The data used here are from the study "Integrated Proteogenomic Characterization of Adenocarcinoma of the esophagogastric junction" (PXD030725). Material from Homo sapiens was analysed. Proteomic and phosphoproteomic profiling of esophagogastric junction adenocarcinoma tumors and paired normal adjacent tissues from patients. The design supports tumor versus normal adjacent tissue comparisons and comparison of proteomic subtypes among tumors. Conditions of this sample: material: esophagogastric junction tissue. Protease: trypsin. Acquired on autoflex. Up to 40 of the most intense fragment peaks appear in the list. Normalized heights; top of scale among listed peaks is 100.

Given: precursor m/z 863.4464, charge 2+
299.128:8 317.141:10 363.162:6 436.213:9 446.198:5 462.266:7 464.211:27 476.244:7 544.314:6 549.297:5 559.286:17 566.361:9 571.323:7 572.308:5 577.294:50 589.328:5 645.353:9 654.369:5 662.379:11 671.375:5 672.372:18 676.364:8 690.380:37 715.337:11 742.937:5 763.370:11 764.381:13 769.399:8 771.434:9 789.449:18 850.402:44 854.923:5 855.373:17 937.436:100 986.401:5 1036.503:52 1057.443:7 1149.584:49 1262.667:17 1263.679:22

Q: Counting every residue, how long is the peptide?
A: 15 amino acid residues.

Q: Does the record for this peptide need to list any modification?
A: No.

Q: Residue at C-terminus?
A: Arginine, R.

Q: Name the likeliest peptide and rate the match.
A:
- TSQFLLVSSWDTSVR, 0.99

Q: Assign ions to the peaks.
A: b_3+ at 317.141, SQF internal at 363.162, b_4-H2O+ at 446.198, y_4+ at 462.266, b_4+ at 464.211, a_5+ at 549.297, b_5-H2O+ at 559.286, b_5+ at 577.294, b_6-H2O+ at 672.372, b_6+ at 690.380, y_6+ at 763.370, y_13++ at 769.399, b_7-H2O+ at 771.434, b_7+ at 789.449, y_7+ at 850.402, prec-NH3++ at 854.923, y_8+ at 937.436, y_9+ at 1036.503, b_10+ at 1149.584, y_11+ at 1262.667, y_11+ 13C at 1263.679